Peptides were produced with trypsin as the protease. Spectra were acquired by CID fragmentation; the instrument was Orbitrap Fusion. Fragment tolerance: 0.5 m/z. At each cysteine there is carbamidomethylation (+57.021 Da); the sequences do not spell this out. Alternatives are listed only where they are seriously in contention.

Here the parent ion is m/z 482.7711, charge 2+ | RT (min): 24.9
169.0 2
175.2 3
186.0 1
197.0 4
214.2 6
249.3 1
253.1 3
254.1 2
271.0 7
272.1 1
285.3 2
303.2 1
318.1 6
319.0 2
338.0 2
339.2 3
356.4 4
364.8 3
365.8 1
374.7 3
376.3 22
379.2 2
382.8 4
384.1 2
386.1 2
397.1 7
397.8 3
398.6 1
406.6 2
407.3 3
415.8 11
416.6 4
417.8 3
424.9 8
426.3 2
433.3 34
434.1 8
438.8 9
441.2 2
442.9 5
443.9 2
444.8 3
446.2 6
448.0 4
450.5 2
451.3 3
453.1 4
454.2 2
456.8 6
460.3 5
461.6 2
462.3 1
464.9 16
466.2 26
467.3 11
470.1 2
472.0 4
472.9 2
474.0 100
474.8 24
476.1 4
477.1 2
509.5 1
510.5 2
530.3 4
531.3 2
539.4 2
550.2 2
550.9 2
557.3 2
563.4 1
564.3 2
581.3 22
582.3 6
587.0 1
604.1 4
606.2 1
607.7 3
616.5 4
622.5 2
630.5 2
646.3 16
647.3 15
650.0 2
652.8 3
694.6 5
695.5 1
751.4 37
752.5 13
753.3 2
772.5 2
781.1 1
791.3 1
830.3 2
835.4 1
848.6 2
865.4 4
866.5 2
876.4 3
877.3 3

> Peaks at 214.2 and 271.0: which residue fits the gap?
With a residue mass of 57.0, glycine (G) matches the gap of 56.8.

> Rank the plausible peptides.
1. VNGLDYKR: 0.99

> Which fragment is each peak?
precursor-H2O(2+) = 474.0; y6 = 751.4; y7(2+) = 433.3; y3 = 466.2; y4 = 581.3; y6(2+) = 376.3; y6 isotope = 752.5; y3 isotope = 467.3; b3 = 271.0; y4 isotope = 582.3; b2 = 214.2; b2-NH3 = 197.0; y7 = 865.4; y1 = 175.2; b3-H2O = 253.1; y7 isotope = 866.5

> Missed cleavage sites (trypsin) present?
No cut occurred after K7, so the count is 1.